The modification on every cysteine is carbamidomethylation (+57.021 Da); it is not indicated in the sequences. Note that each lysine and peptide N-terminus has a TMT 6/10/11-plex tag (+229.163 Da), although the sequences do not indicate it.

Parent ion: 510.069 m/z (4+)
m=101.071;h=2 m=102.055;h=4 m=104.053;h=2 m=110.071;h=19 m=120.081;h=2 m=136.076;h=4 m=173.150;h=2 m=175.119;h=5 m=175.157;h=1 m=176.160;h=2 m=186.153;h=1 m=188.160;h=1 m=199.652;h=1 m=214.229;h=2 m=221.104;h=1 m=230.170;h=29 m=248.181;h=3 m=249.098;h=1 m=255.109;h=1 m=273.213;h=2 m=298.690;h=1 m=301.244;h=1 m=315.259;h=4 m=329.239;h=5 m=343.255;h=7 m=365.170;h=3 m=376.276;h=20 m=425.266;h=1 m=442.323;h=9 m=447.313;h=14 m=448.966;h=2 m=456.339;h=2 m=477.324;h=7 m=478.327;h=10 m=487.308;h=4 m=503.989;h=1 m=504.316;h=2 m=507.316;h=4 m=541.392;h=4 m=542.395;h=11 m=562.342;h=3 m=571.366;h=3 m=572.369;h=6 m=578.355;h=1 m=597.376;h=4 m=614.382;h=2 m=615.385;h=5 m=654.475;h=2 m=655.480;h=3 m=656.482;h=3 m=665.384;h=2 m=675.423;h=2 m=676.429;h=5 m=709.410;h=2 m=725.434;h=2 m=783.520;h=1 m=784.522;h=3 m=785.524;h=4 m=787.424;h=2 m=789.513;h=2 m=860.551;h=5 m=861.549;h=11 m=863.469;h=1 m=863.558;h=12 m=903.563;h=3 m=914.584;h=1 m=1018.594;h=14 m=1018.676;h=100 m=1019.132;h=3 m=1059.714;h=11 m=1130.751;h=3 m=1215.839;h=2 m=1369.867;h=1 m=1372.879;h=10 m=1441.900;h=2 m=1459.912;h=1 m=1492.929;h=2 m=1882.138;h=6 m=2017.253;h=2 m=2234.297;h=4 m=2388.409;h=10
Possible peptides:
- KKDALESAMK	90%
Cleavages seen: 6 of 9
From protein: Protein transport protein Sec16A (SEC16A, O15027)
Protein positions: 1630-1639
Measured neutral mass: 2036.247 Da
Order not fixed by the main ion series: K1-D3, L5-E6
Peak assignments:
mz,ion
376.276,y1
507.316,y2
578.355,y3
665.384,y4
1059.714,b3
1130.751,b4
1372.879,b6
1459.912,b7
487.308,b7^3
1441.900,b7-H2O
1019.132,precursor^2
102.055,E immonium
104.053,M immonium
230.170,whole tag

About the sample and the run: The analysed material came from Homo sapiens. Recorded for this sample: material: esophageal biopsy; multiplexed: Barrett's esophagus, paired adjacent normal and non-Barrett's control biopsies. Digest: trypsin. Spectrometer: Q Exactive HF-X. Processing: isotope clusters collapsed and converted to charge 1; other peaks left as measured.